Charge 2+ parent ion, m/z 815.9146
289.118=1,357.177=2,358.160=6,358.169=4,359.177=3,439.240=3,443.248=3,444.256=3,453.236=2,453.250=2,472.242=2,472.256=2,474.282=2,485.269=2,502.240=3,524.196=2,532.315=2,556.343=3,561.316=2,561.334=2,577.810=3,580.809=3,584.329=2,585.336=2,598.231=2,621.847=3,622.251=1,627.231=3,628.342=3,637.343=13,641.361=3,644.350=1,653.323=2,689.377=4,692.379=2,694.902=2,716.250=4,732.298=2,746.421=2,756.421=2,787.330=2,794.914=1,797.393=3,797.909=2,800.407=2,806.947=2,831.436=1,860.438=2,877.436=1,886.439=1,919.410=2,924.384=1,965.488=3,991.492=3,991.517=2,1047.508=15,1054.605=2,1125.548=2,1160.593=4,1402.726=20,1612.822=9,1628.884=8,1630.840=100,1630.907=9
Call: EVELLGDWQSGGRGK
Confidence in the match: 99%
Formula: C70H111N21O24 | Calculated mass: 1629.8111 Da | Explained intensity: 58% | Cleavages seen: 8 of 14
Peak labels:
y5	474.28
y6	561.32
y7	689.38
y10	1047.51
y11	1160.59
y12++	637.34
y13	1402.73
b3	358.16
b5	584.33
b6	641.36
y12-H2O++	628.34
b4-H2O	453.24
a5	556.34
prec	1630.84

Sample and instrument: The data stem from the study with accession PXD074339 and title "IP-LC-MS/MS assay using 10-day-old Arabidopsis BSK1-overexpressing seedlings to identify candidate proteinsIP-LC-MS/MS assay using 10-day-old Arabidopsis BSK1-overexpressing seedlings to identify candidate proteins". Organism(s): Arabidopsis thaliana. The sample: material: seedlings; time: 10 days; extract: anti-GFP immunoprecipitation. The proteins were cleaved with trypsin. Instrument used: timsTOF Pro. Fragmentation used: CID.